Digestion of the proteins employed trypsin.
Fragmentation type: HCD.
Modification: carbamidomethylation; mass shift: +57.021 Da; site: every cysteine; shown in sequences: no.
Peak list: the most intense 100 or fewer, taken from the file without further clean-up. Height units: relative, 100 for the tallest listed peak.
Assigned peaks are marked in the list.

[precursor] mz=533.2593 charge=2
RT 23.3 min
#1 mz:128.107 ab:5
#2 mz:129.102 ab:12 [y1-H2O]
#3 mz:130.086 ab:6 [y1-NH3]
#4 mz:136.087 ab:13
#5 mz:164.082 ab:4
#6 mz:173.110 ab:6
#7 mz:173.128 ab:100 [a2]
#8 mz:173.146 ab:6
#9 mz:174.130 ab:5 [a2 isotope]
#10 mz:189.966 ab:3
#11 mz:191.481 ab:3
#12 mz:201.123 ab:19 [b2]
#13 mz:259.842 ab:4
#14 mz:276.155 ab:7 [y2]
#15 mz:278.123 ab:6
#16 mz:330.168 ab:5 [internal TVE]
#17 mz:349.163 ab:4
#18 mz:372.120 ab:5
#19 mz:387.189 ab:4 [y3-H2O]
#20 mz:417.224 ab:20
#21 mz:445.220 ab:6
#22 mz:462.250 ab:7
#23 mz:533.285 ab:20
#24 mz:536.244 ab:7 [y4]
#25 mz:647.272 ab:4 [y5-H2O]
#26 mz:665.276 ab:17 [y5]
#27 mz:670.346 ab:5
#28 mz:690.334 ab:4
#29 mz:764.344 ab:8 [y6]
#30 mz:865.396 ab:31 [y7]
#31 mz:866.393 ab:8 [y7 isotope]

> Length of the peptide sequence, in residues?
9 residues long.

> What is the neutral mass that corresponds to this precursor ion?
1064.504 Da, where the mass equals 2 times (m/z − 1.00728).

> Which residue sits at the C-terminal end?
Lysine (K).

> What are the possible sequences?
SITVEMEEK (very strong)

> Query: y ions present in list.
y2, y4, y5, y6 and y7.